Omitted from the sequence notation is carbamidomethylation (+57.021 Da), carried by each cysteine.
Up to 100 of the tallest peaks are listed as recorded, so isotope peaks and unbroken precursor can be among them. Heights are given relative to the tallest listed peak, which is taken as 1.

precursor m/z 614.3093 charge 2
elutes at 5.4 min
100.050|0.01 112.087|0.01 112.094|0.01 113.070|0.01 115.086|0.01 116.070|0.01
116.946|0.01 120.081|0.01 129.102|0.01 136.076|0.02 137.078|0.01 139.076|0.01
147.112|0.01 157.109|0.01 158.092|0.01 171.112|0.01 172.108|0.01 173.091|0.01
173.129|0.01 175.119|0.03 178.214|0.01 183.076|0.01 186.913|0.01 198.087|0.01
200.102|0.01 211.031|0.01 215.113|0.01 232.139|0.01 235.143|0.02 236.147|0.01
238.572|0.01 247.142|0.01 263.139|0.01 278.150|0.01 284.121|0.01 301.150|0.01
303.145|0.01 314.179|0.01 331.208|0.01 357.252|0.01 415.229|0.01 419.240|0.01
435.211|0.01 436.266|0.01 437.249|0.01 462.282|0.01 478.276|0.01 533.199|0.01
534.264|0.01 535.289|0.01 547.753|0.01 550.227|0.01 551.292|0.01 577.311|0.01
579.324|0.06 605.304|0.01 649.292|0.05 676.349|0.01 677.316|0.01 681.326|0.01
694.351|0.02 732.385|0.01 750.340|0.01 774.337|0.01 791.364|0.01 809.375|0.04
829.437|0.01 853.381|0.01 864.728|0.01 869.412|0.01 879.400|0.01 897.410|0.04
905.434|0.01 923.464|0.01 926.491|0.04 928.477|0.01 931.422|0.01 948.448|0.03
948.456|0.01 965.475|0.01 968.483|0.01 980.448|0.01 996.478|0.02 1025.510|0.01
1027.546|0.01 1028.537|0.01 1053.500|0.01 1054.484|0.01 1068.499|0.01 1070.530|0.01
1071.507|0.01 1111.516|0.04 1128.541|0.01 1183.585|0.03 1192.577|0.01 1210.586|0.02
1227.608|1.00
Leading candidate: VYRDDTFVGR
Certainty: firm
PTMs: none
Monoisotopic mass: 1226.6044 Da
Intensity explained: 84%
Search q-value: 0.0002
Precursor neutral mass: 1226.604 Da
Interpreted peaks: imm R-NH3 112.087, imm F 120.081, imm Y 136.076, imm Y 13C 137.078, y1-H2O 157.109, y1-NH3 158.092, y1 175.119, y2-NH3 215.113, y2 232.139, a2 235.143, a2 13C 236.147, b2 263.139, y3-NH3 314.179, y3 331.208, b3 419.240, y4 478.276, b4 534.264, internal YRDD 550.227, y5 579.324, p-H2O++ 605.304, b5 649.292, y6 694.351, b6 750.340, y7-H2O 791.364, y7 809.375, a7 869.412, b7-H2O 879.400, b7 897.410, y8-NH3 948.456, y8 965.475, a8 968.483, b8 996.478, a9 1025.510, b9 1053.500, y9-NH3 1111.516, y9 1128.541, p 1227.608

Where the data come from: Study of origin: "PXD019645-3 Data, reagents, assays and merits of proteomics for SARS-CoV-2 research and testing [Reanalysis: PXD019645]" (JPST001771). The sample: material: cells. The protein sample was treated with trypsin for digestion. Instrument: Orbitrap Fusion Lumos.